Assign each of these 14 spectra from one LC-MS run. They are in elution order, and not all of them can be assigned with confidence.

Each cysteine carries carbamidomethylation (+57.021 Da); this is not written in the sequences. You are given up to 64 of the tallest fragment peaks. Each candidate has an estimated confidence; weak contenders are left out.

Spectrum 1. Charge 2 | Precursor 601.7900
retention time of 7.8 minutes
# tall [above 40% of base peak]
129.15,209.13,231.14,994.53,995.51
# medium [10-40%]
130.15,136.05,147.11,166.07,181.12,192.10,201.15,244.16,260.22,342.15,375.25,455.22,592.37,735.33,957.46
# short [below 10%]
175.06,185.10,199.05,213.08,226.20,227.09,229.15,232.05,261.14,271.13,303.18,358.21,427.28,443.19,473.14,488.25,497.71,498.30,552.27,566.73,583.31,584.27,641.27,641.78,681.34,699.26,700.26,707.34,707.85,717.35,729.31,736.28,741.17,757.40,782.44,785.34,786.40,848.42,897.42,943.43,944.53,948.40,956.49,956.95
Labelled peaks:
147.11	y1
260.22	y2
552.27	y4
681.34	y5
782.44	y6
897.42	y7
994.53	y8
497.71	y8^2
209.13	b2
943.43	b8
129.15	y1-H2O
192.10	b2-NH3
181.12	a2
136.05	imm Y
995.51	y8 M+1
Candidate: AHPDTEYEIK, confident, 99%

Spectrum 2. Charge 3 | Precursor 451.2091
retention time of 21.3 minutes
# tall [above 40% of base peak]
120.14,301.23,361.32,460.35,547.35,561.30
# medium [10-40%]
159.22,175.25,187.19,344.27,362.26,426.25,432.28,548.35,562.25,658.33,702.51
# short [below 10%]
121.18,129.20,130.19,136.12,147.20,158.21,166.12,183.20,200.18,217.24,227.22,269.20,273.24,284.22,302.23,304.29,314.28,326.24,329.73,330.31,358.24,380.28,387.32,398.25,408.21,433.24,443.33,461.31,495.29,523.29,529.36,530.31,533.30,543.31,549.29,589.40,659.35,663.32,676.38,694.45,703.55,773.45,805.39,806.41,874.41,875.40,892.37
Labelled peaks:
175.25	y1
304.29	y2
361.32	y3
460.35	y4
547.35	y5
694.45	y6
301.23	b2
432.28	b3
561.30	b4
658.33	b5
329.73	b5^2
805.39	b6
892.37	b7
589.40	b10^2
158.21	y1-NH3
344.27	y3-NH3
443.33	y4-NH3
529.36	y5-H2O
773.45	y7-H2O
284.22	b2-NH3
543.31	b4-H2O
874.41	b7-H2O
273.24	a2
533.30	a4
120.14	imm F
362.26	y3 M+1
433.24	b3 M+1
461.31	y4 M+1
548.35	y5 M+1
562.25	b4 M+1
659.35	b5 M+1
875.40	b7-H2O M+1
Candidate: YHMEPFSVGER, confident, 99%

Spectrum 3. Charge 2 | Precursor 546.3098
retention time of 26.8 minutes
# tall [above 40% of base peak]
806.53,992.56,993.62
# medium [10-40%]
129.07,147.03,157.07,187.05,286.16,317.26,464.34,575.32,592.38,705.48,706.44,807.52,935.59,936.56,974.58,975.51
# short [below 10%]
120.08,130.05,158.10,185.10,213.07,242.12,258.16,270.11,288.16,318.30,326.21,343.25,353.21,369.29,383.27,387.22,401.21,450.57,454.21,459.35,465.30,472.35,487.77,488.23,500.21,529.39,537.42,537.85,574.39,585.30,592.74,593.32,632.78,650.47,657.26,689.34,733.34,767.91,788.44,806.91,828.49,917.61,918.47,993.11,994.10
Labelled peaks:
147.03	y1
317.26	y3
464.34	y4
592.38	y5
705.48	y6
353.21	y6^2
806.53	y7
935.59	y8
992.56	y9
157.07	b2
286.16	b3
387.22	b4
500.21	b5
242.12	y2-H2O
574.39	y5-H2O
575.32	y5-NH3
788.44	y7-H2O
974.58	y9-H2O
975.51	y9-NH3
369.29	b4-H2O
258.16	a3
472.35	a5
129.07	a2 or y1-H2O
537.42	prec-H2O^2
120.08	imm F
465.30	y4 M+1
706.44	y6 M+1
936.56	y8 M+1
Candidate: VGETLQFGLK, confident, 99%

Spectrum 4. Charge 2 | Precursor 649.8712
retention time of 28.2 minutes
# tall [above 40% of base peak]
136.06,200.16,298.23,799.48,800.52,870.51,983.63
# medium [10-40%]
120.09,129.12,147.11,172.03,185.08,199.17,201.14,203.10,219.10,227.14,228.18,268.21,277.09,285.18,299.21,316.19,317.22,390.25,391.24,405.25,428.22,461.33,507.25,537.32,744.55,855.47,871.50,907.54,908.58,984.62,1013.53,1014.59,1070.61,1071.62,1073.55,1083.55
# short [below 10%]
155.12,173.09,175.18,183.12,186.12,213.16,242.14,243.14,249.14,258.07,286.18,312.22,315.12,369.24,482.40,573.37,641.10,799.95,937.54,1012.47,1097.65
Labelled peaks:
573.37	y5
799.48	y7
870.51	y8
983.63	y9
203.10	b2
316.19	b3
185.08	b2-H2O
298.23	b3-H2O
482.40	b5-H2O
175.18	y1 or a2
641.10	prec-H2O^2
871.50	y8 M+1
984.62	y9 M+1
Candidate: TTIIAPELEVGR, confident, 99%

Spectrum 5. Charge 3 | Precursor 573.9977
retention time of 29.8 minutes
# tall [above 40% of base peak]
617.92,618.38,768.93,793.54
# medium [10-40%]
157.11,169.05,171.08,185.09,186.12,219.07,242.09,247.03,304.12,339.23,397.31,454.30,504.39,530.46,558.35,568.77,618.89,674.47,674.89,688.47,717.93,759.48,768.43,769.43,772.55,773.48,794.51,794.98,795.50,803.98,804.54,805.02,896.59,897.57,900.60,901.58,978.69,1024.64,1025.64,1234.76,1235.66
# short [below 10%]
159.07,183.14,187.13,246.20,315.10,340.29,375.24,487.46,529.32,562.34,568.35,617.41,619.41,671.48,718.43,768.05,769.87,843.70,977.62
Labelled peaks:
375.24	y3
504.39	y4
617.41	y5
688.47	y6
759.48	y7
896.59	y8
1024.64	y9
1234.76	y11
617.92	y11^2
674.47	y12^2
717.93	y13^2
768.93	y14^2
803.98	y15^2
185.09	b2
487.46	y4-NH3
671.48	y6-NH3
157.11	a2 or y1-H2O
568.35	prec-H2O^3
1025.64	y9 M+1
Candidate: IATSLPIQHAALESLR, confident, 99%

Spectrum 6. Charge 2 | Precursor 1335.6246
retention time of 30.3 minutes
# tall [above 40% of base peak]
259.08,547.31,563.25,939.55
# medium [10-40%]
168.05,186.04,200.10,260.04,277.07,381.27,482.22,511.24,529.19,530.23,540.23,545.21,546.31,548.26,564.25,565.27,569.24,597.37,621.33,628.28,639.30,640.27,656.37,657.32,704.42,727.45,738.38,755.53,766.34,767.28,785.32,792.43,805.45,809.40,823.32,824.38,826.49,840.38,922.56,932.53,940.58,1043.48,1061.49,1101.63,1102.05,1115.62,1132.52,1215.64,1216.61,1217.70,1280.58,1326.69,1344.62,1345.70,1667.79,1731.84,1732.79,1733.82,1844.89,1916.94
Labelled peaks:
932.53	y8
1061.49	y9
1132.52	y10
1344.62	y12
1731.84	y16
1844.89	y17
656.37	b7
755.53	b8
826.49	b9
939.55	b10
563.25	y5-H2O
1043.48	y9-H2O
1115.62	y10-NH3
540.23	b6-NH3
639.30	b7-NH3
738.38	b8-NH3
809.40	b9-NH3
922.56	b10-NH3
628.28	a7
727.45	a8
640.27	b7-NH3 M+1
657.32	b7 M+1
940.58	b10 M+1
1345.70	y12 M+1
1732.79	y16 M+1
Candidate: SPSGNNVVAIGQTTPDAEGM[Oxidation]FGTEFK, probable, 90%

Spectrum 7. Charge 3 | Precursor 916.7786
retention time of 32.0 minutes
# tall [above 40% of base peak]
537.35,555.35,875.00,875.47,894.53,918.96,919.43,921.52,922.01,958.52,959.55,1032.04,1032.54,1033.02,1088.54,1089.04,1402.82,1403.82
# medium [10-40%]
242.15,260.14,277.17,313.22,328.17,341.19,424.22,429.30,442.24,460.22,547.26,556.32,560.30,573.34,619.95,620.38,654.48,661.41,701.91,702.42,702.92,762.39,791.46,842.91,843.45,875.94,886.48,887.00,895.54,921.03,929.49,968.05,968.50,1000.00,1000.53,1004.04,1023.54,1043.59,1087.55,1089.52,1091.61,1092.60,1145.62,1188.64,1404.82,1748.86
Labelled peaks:
560.30	y4
661.41	y5
762.39	y6
958.52	y8
1087.55	y9
1188.64	y10
1748.86	y16
875.00	y16^2
968.05	y18^2
1032.04	y20^2
1088.54	y21^2
260.14	b3
460.22	b5
573.34	b6
1000.53	b11
843.45	y7-H2O
242.15	b3-H2O
341.19	b4-H2O
442.24	b5-H2O
555.35	b6-H2O
887.00	b19-H2O^2
556.32	b6-H2O M+1
959.55	y8 M+1
Candidate: DGSVTLIGAVSPSGGDFTEPVTTHTM[Oxidation]R, probable, 90%

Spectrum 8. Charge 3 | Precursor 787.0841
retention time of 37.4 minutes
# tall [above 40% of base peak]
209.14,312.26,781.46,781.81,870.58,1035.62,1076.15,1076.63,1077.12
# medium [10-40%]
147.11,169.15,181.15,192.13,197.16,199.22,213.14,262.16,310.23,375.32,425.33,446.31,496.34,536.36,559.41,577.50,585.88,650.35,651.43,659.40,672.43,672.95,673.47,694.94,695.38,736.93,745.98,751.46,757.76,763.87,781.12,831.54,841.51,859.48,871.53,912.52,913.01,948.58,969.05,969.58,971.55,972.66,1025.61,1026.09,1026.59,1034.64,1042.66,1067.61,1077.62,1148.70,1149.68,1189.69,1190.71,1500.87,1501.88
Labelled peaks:
147.11	y1
262.16	y2
375.32	y3
446.31	y4
559.41	y5
870.58	y8
971.55	y9
1042.66	y10
1189.69	y11
1500.87	y14
912.52	y17^2
969.05	y18^2
1076.15	y20^2
209.14	b2
310.23	b3
536.36	b5
859.48	b8
585.88	b11^2
659.40	b12^2
694.94	b13^2
841.51	b8-H2O
650.35	b12-H2O^2
948.58	b18-H2O^2
181.15	a2
1025.61	y19^2 or y10-NH3
781.46	prec-H2O^3
871.53	y8 M+1
972.66	y9 M+1
1190.71	y11 M+1
1501.88	y14 M+1
Candidate: AHTLIGEHPDVFATPVDIAIDK, confident, 99%

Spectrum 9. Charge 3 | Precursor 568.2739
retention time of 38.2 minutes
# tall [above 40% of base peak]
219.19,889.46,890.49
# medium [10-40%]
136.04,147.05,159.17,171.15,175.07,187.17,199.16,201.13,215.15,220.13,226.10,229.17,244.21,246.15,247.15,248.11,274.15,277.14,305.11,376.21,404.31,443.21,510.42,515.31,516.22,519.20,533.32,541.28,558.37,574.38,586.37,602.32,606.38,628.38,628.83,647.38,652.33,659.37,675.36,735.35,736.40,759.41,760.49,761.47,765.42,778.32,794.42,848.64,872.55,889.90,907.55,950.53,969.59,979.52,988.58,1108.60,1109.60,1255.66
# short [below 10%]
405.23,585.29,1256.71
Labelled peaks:
376.21	y3
606.38	y5
735.35	y6
979.52	y8
1108.60	y9
1255.66	y10
628.38	y10^2
175.07	b2
147.05	y1 or a2
736.40	y6 M+1
1109.60	y9 M+1
1256.71	y10 M+1
Candidate: SSCIFEMIEETTKK, probable, 90%

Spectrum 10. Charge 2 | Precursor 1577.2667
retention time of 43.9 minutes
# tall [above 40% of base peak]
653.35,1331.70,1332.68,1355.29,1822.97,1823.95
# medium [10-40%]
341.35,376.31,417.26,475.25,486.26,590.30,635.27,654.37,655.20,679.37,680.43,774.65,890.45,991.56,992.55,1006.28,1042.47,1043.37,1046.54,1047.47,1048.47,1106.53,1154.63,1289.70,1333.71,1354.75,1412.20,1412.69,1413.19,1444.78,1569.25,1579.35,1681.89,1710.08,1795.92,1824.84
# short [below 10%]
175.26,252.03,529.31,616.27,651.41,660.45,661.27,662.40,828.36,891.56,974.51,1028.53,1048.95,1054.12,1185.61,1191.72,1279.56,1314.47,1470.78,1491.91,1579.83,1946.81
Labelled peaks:
653.35	y5
991.56	y8
1331.70	y11
1444.78	y12
1042.47	b9
1822.97	b16
376.31	y3-NH3
635.27	y5-H2O
974.51	y8-NH3
1681.89	a15
654.37	y5 M+1
992.55	y8 M+1
1043.37	b9 M+1
1823.95	b16 M+1
Candidate: TDDDPNRLDNNLINVIPENPLQPYDMK, possible, 60%

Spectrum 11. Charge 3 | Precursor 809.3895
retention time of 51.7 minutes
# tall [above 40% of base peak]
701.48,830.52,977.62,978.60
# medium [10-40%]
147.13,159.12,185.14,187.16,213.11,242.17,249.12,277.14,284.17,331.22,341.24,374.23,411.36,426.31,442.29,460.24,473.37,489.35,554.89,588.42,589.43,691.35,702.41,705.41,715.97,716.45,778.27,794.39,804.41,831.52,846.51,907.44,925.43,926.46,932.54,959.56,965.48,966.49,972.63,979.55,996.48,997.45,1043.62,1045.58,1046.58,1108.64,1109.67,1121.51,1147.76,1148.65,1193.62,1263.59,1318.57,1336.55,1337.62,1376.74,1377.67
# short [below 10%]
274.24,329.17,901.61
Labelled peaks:
147.13	y1
374.23	y3
473.37	y4
588.42	y5
701.48	y6
830.52	y7
977.62	y8
489.35	y8^2
1147.76	y10
715.97	y13^2
925.43	b8
996.48	b9
1336.55	b13
959.56	y8-H2O
274.24	b3-H2O
794.39	b7-H2O
907.44	b8-H2O
1318.57	b13-H2O
702.41	y6 M+1
831.52	y7 M+1
978.60	y8 M+1
997.45	b9 M+1
1337.62	b13 M+1
Candidate: SFGEM[Oxidation]DEIAPDAGIFELDVNIK, confident, 99%

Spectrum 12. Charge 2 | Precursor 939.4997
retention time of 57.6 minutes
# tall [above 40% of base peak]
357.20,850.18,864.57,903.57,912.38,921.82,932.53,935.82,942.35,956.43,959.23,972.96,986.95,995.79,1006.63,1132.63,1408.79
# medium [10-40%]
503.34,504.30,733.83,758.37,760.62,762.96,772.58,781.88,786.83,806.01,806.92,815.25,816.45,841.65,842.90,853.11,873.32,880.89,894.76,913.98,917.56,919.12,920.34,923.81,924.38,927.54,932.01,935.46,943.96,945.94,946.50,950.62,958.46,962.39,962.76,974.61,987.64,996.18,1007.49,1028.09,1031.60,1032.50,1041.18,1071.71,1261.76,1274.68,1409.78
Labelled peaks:
503.34	y5
903.57	y9
974.61	y10
1031.60	y11
1132.63	y12
1261.76	y13
1408.79	y14
357.20	b3
958.46	b9-NH3
1032.50	y11 M+1
1409.78	y14 M+1
Candidate: IDQIFETGASVDVAAITK, probable, 90%

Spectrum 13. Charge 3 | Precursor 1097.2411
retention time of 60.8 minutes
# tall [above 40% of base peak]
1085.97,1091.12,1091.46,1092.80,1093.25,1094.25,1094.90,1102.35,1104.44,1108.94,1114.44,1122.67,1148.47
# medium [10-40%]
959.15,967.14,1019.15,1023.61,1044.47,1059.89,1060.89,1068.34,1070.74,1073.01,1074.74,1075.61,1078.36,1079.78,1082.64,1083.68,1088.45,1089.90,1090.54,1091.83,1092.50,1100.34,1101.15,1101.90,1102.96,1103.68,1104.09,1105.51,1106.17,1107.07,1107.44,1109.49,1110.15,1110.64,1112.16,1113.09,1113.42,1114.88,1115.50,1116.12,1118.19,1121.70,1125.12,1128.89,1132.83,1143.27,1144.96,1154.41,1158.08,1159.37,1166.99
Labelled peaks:
1091.46	prec-H2O^3
Candidate: FPFPLGNILGGGAHAGPGTPDIQEILICATGAK, possible, 60%

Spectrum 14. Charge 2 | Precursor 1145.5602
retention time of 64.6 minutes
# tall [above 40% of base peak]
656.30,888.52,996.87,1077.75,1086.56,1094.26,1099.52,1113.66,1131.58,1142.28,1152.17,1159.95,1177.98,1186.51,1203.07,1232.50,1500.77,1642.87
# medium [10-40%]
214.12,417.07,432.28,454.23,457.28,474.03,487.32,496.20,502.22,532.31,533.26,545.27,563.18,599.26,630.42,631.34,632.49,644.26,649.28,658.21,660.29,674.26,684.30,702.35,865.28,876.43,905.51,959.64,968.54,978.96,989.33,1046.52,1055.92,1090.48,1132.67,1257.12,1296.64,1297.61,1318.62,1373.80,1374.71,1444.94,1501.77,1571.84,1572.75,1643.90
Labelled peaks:
432.28	y4
533.26	y5
632.49	y6
1296.64	y11
1500.77	y13
1571.84	y14
1642.87	y15
417.07	b4-H2O
532.31	b5-NH3
630.42	b6-H2O
631.34	b6-NH3
702.35	b7-NH3
1297.61	y11 M+1
1501.77	y13 M+1
1572.75	y14 M+1
1643.90	y15 M+1
Candidate: EAYANVAAGFYDCLLVTGVEK, probable, 90%

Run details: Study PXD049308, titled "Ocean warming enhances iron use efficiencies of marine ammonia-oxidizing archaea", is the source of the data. Taxonomy: Nitrosopumilus maritimus SCM1. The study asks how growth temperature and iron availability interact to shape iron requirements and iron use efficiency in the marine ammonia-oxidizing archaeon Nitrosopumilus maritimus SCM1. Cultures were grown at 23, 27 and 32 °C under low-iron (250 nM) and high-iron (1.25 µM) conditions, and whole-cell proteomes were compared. Conditions of this sample: strain: SCM1; material: whole cells; medium: trace metal clean medium with 1 mM ammonia. Cleavage enzyme: trypsin. Mass spectrometer used: Orbitrap Fusion. The fragment scans are low resolution (about ±0.5 m/z).